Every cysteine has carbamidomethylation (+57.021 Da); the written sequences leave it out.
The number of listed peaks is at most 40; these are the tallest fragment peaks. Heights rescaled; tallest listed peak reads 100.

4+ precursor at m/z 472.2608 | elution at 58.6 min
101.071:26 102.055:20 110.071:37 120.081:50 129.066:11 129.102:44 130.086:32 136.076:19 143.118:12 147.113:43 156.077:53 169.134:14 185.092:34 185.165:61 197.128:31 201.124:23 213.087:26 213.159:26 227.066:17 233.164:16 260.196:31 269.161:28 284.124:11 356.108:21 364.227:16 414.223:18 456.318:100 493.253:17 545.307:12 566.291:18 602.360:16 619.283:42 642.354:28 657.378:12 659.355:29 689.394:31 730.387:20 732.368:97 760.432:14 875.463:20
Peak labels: 147.113 y1 | 260.196 y2 | 602.360 y5 | 689.394 y6 | 760.432 y7 | 875.463 y8 | 566.291 y11²⁺ | 201.124 b2 | 642.354 b6 | 129.102 y1-H2O | 130.086 y1-NH3 | 493.253 y9-H2O²⁺ | 101.071 imm Q | 102.055 imm E
Sequence: LSVRDALGAQN[Deamidated]ASGERIK
Reliability: fair, 80%
Could also be: LSVRDALGAQ[Deamidated]NASGERIK [speculative, 5%]
The site of the modification is ambiguous.
Precursor neutral mass: 1885.014 Da

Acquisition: The sample material stems from Homo sapiens. Conditions of this sample: method: Q Exactive, LC-MS/MS. The protease here was trypsin. Fragmentation was carried out by HCD.